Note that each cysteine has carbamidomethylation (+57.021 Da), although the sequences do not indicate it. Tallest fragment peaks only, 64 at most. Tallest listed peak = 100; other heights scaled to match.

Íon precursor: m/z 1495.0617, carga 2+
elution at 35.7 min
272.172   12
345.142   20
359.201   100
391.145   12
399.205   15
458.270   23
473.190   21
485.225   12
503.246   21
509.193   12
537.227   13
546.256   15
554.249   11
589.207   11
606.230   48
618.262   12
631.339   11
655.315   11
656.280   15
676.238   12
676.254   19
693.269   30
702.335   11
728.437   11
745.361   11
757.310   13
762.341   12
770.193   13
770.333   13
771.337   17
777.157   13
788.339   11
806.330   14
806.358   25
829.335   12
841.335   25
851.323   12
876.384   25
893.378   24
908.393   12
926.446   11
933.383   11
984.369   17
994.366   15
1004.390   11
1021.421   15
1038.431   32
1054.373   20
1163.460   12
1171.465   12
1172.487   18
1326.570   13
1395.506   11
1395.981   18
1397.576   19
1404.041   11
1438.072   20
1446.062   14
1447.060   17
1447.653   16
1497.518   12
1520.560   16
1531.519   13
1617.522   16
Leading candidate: SISQSSTDSYSSAASYTDS[Phospho]S[Phospho]DDEVSPR
Confidence in the match: 25%
Other contenders: SISQSSTDSYSSAASYT[Phospho]DSS[Phospho]DDEVSPR (prob. 10%); SISQSSTDSYSSAASY[Phospho]TDSS[Phospho]DDEVSPR (prob. 10%); SISQSSTDSYSSAAS[Phospho]YTDSS[Phospho]DDEVSPR (prob. 10%); something unlisted (prob. 45%)
The fragments leave the site open.
Observed mass: 2988.109 Da
Annotation, assuming the first: 272.172 y2 | 359.201 y3 | 458.270 y4 | 702.335 y6 | 984.369 y8 | 1617.522 y13 | 503.246 b5 | 806.358 b8 | 893.378 b9 | 788.339 b8-H2O | 1038.431 b10-H2O | 1446.062 precursor-H3PO4++ | 391.145 int SSTD

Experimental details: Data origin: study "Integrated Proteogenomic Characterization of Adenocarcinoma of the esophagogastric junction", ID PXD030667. This one is from Homo sapiens. The protein sample was treated with trypsin for digestion. The instrument in this experiment was autoflex.